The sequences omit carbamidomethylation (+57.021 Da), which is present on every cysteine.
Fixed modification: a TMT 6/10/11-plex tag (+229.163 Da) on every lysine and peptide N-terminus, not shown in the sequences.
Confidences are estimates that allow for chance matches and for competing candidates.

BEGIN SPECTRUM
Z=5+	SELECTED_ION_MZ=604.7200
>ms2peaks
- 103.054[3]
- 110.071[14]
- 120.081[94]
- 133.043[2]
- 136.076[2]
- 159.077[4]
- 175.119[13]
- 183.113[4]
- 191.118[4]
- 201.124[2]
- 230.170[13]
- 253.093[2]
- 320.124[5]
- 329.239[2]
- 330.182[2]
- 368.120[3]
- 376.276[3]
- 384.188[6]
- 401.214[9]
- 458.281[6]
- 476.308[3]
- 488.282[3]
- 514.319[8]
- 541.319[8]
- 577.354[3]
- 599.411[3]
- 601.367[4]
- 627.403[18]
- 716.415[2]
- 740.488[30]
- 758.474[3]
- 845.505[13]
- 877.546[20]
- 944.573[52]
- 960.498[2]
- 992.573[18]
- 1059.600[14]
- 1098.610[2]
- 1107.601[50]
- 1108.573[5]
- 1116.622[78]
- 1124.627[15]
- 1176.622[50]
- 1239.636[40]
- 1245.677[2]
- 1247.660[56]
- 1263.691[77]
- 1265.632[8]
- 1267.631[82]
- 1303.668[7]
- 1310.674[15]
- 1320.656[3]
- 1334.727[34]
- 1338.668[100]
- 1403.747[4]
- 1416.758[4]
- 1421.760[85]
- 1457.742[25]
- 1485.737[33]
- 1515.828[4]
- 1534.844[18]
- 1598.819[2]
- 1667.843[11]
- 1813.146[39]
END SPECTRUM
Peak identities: [(175.119, "y1 +R"), (401.214, "y3 +PE"), (758.474, "y4 +K"), (845.505, "y5 +S"), (944.573, "y6 +V"), (1059.600, "y7 +D"), (1116.622, "y8 +G"), (1263.691, "y9 +F"), (1334.727, "y10 +A"), (1421.760, "y11 +S"), (1534.844, "y12 +L"), (329.239, "b1 +V"), (514.319, "b3 +AN"), (627.403, "b4 +I"), (740.488, "b5 +L"), (877.546, "b6 +H"), (992.573, "b7 +D"), (1107.601, "b8 +D"), (1267.631, "b9 +C"), (1338.668, "b10 +A"), (1485.737, "b11 +F"), (1598.819, "b12 +L"), (384.188, "y3-NH3"), (1098.610, "y8-H2O"), (1245.677, "y9-H2O"), (1403.747, "y11-H2O"), (488.282, "b7-NH3^2+"), (1320.656, "b10-H2O"), (1667.843, "b13-H2O"), (599.411, "a4"), (1239.636, "a9"), (1310.674, "a10"), (1457.742, "a11"), (159.077, "int SA"), (183.113, "int LS-H2O"), (201.124, "int LS"), (253.093, "int HD"), (320.124, "int FGD"), (368.120, "int HDD"), (110.071, "imm H"), (120.081, "imm F"), (133.043, "imm C(cam)"), (230.170, "cleaved tag")]
Putative peptide: VANILHDDCAFLSAFGDVSKPER
Conf.: 99%
Modified residues: only the fixed ones; Molecular formula: C128[13C]8H213N33[15N]2O40S; Intensity explained: 81%; Bonds covered: 20 of 22; Protein: Endoplasmic reticulum resident protein 44 (ERP44, Q9BS26); Taxon: Homo sapiens

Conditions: Origin (species): Homo sapiens. Experimental condition: material: esophageal biopsy; multiplexed: Barrett's esophagus, paired adjacent normal and non-Barrett's control biopsies. Digest: trypsin. Data were collected on Q Exactive HF-X. Charge deconvolution was applied to those fragments whose charge was readable.